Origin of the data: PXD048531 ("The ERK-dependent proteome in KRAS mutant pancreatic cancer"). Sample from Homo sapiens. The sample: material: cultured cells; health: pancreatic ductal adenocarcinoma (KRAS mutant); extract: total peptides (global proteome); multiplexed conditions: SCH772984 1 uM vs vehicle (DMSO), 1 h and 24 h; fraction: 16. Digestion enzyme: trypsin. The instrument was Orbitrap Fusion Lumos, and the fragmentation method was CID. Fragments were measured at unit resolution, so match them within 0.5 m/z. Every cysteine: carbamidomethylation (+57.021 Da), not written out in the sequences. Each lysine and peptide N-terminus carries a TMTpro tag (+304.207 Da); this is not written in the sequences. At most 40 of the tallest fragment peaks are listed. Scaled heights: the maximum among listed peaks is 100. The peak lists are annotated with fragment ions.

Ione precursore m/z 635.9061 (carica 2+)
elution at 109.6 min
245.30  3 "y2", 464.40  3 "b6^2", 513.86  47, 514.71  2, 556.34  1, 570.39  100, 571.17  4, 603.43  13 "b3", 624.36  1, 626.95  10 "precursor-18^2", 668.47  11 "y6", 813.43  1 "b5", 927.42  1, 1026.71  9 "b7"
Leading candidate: NLAPLNVIL, almost certain, 99%
Elemental formula: C53[13C]7H104N12[15N]2O15; Calculated mass: 1269.7981 Da; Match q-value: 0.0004